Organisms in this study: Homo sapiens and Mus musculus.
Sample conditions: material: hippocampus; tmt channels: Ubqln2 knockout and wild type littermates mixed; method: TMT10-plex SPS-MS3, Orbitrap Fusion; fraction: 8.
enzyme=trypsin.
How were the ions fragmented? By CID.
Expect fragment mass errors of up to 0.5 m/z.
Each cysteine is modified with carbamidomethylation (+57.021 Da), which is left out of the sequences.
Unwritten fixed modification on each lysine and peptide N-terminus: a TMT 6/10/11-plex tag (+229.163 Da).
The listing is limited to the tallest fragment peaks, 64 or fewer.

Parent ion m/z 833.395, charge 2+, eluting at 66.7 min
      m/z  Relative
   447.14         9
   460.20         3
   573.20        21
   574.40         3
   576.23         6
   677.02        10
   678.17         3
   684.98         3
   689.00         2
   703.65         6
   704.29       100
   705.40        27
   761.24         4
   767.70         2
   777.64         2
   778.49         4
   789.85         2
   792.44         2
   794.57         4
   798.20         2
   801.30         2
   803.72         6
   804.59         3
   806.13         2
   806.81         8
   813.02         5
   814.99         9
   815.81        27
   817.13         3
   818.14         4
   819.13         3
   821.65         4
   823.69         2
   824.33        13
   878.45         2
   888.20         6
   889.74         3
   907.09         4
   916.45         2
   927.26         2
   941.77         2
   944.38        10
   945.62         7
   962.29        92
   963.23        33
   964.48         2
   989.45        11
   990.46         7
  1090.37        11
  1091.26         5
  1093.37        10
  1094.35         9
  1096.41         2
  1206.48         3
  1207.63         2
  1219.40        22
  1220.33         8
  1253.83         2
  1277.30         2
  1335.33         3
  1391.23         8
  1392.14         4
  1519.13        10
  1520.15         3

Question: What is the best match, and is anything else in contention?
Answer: TELMPSTTEGDQQ 99%

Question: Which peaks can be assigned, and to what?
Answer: 447.14 y4, 460.20 b2, 573.20 b3, 576.23 y5, 677.02 y6, 678.17 y6+i, 704.29 b4, 705.40 b4+i, 761.24 y7-17, 801.30 b5, 824.33 p-18^2, 888.20 b6, 944.38 y9-18, 962.29 y9, 963.23 y9+i, 989.45 b7, 990.46 b7+i, 1090.37 b8, 1091.26 b8+i, 1093.37 y10, 1094.35 y10+i, 1206.48 y11, 1207.63 y11+i, 1219.40 b9, 1220.33 b9+i, 1335.33 y12

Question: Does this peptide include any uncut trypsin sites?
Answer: No.

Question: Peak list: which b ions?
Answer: b2, b3, b4, b5, b6, b7, b8 and b9.